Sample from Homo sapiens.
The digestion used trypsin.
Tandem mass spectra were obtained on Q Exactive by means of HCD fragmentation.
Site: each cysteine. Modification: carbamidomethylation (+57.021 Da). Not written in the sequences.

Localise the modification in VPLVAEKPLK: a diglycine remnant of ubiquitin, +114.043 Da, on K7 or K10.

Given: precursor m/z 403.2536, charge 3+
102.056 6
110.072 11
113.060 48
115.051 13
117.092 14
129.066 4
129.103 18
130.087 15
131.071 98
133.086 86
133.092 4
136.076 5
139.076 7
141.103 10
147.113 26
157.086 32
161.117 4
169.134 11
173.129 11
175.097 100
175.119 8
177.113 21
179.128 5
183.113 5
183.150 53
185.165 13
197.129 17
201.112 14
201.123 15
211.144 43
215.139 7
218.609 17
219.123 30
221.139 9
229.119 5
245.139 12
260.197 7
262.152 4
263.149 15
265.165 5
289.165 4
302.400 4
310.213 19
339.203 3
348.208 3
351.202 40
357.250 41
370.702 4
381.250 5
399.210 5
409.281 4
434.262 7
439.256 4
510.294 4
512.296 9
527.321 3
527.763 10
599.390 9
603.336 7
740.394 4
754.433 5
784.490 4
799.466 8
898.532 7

Checked against y(1)+ at 147.113, y(2)+ at 260.197 and y(3)+ at 357.250: K7 fits, no fit for K10. It is on K7, making the peptide VPLVAEK[GG]PLK.

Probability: 0.99
Matched peaks: {"102.06": "immonium E", "129.10": "y(1)-H2O+", "130.09": "y(1)-NH3+", "147.11": "y(1)+", "169.13": "a(2)+", "179.13": "y(3)++", "197.13": "b(2)+", "260.20": "y(2)+", "310.21": "b(3)+", "357.25": "y(3)+", "409.28": "b(4)+", "599.39": "y(4)+", "799.47": "y(6)+", "898.53": "y(7)+"}